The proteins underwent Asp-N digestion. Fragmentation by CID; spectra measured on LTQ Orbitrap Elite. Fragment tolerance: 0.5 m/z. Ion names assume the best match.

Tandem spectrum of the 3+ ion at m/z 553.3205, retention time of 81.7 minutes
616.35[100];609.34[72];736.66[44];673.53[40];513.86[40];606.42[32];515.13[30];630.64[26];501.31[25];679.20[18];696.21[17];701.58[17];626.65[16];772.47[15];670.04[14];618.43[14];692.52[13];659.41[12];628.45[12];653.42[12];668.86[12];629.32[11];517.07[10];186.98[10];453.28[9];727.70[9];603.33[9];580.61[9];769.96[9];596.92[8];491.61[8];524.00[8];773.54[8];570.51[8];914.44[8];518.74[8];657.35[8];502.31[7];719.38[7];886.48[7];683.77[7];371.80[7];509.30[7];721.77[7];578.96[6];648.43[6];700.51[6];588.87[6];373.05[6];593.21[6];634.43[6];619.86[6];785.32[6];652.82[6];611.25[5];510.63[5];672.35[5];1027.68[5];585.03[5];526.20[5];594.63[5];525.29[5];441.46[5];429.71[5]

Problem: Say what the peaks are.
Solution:
659.41 → y6
772.47 → y7
628.45 → y11(2+)
679.20 → y12(2+)
453.28 → y12(3+)
736.66 → y13(2+)
515.13 → y14(3+)
186.98 → b2
672.35 → b6
886.48 → b8
524.00 → b14(3+)
670.04 → y12-H2O(2+)
773.54 → y7 13C

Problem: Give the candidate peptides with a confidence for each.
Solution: DADTLRTILKAKLEA (near certain, 99%)